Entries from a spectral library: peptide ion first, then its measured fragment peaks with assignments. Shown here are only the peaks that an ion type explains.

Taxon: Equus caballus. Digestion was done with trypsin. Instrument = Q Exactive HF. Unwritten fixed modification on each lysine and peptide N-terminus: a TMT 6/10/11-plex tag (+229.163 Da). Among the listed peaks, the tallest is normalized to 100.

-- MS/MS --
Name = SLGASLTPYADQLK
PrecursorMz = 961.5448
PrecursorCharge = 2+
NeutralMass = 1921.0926
# ProductMz | rel. int. | assignment
136.076 | 4 | Y immonium
230.170 | 100 | tag ion
317.202 | 10 | b1
376.275 | 28 | y1
402.291 | 4 | a2
430.286 | 7 | b2
487.307 | 7 | b3
489.359 | 7 | y2
530.349 | 4 | a4
558.345 | 8 | b4
617.417 | 16 | y3
645.376 | 12 | b5
732.444 | 4 | y4
758.460 | 9 | b6
803.483 | 4 | y5
859.507 | 15 | b7
1063.597 | 21 | y7
1164.644 | 5 | y8
1305.688 | 5 | b11
P(correct): 99%

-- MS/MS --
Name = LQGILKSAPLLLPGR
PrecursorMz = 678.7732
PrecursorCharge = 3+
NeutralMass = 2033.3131
# ProductMz | rel. int. | assignment
158.092 | 6 | y1-NH3
175.119 | 45 | y1
230.170 | 100 | tag ion
312.166 | 23 | y3-NH3
315.259 | 26 | a1
324.228 | 11 | int PLL
329.193 | 32 | y3
343.254 | 35 | b1
442.276 | 14 | y4
471.313 | 10 | b2
528.334 | 15 | b3
556.383 | 20 | b6(2+)
599.900 | 15 | b7(2+)
600.402 | 15 | b7(2+)+i
613.423 | 9 | a4
635.419 | 28 | b8(2+)
640.914 | 12 | y10(2+)
641.419 | 20 | b4
740.487 | 38 | b10(2+)
754.502 | 8 | b5
765.497 | 32 | y7
782.510 | 10 | y13(2+)
797.028 | 27 | b11(2+)
846.539 | 13 | y14(2+)
847.041 | 16 | y14(2+)+i
853.569 | 13 | b12(2+)
923.568 | 10 | y9
P(correct): 99%

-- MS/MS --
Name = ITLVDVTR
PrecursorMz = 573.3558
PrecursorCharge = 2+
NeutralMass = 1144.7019
# ProductMz | rel. int. | assignment
112.087 | 5 | R-NH3 immonium
158.092 | 10 | y1-NH3
175.119 | 50 | y1
187.144 | 4 | int TL-CO
201.123 | 3 | int VT
215.102 | 5 | int VD
215.139 | 7 | int TL
230.170 | 100 | tag ion
259.140 | 14 | y2-NH3
276.166 | 5 | y2
315.259 | 31 | a1
328.186 | 4 | int LVD
343.254 | 32 | b1
358.209 | 4 | y3-NH3
375.234 | 56 | y3
444.301 | 14 | b2
473.235 | 4 | y4-NH3
490.261 | 5 | y4
529.391 | 3 | a3
557.385 | 23 | b3
564.353 | 4 | prec-H2O(2+)
589.329 | 3 | y5
656.454 | 10 | b4
702.415 | 4 | y6
771.480 | 57 | b5
803.461 | 18 | y7
870.552 | 6 | b6
P(correct): 99%

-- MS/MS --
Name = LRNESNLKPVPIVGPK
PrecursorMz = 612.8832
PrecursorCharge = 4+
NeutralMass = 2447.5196
# ProductMz | rel. int. | assignment
230.170 | 82 | tag ion
237.168 | 21 | y2(2+)
376.275 | 47 | y1
471.957 | 50 | b8(3+)
472.262 | 9 | b6(2+)
473.328 | 52 | y2
504.308 | 24 | b9(3+)
530.350 | 100 | y3
537.331 | 91 | b10(3+)
569.683 | 17 | b11(3+)
607.377 | 22 | b12(3+)
629.418 | 60 | y4
640.399 | 6 | b13(3+)
698.919 | 12 | b8-NH3(2+)
707.433 | 52 | b8(2+)
742.502 | 11 | y5
755.960 | 8 | b9(2+)
805.492 | 38 | b10(2+)
839.555 | 24 | y6
910.558 | 10 | b12(2+)
P(correct): 99%

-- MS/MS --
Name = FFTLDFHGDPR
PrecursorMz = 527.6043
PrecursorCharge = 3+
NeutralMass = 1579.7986
# ProductMz | rel. int. | assignment
110.072 | 42 | H immonium
112.087 | 2 | R-NH3 immonium
120.081 | 25 | F immonium
157.108 | 1 | y1-H2O
158.092 | 3 | y1-NH3
175.119 | 29 | y1
195.088 | 3 | int HG
230.170 | 9 | tag ion
254.161 | 3 | y2-H2O
255.145 | 8 | y2-NH3
257.139 | 3 | int FH-CO
272.171 | 100 | y2
285.134 | 6 | int FH
291.143 | 1 | y5(2+)
310.114 | 14 | int HGD
342.155 | 1 | int FHG
349.243 | 4 | a1
377.238 | 12 | b1
444.220 | 1 | y4
457.182 | 4 | int DFHG
496.311 | 2 | a2
524.307 | 10 | b2
581.279 | 2 | y5
597.359 | 2 | a3
607.344 | 4 | b3-H2O
625.354 | 12 | b3
655.324 | 1 | b9(2+)
710.444 | 1 | a4
738.439 | 3 | b4
853.465 | 31 | b5
972.538 | 3 | a6
1000.534 | 5 | b6
P(correct): 99%